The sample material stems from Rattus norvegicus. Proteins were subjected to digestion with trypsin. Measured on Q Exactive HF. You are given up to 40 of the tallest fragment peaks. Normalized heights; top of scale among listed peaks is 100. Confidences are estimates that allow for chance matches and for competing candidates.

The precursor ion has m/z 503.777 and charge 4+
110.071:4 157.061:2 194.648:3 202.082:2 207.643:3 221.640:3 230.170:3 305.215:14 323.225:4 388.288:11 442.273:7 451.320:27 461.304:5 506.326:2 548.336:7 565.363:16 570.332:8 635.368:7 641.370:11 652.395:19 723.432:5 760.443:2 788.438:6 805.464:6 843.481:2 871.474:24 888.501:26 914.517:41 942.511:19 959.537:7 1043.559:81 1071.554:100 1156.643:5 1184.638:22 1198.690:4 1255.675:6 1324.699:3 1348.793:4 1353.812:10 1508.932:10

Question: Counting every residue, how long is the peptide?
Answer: 12 residues long.

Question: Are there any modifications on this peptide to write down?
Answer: Yes. Present: a TMTpro tag on the N-terminus, oxidation on M5 and a TMTpro tag on K12.

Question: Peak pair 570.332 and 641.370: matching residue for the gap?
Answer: The gap comes to 71.038. The residue that fits is alanine (A), residue mass 71.037.

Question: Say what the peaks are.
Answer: 110.07 [H immonium] | 221.64 [b1++] | 305.22 [whole tag] | 442.27 [b1+] | 451.32 [y1+] | 548.34 [y2-NH3+] | 565.36 [y2+] | 570.33 [b2+] | 641.37 [b3+] | 760.44 [a4+] | 788.44 [b4+] | 871.47 [b5-CH4SO+] | 942.51 [b6-CH4SO+] | 1071.55 [b7-CH4SO+] | 1184.64 [b8-CH4SO+] | 1255.68 [b9-CH4SO+]

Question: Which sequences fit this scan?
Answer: {"[TMTpro]-HQAFM[Oxidation]AELAQNK[TMTpro]": 0.99}

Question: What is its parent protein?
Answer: Spectrin, beta, non-erythrocytic 4 (Sptbn4, A0A0G2K677), residues 1390 to 1401; number of other genes with the same peptide: 1.

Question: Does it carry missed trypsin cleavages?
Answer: No, none.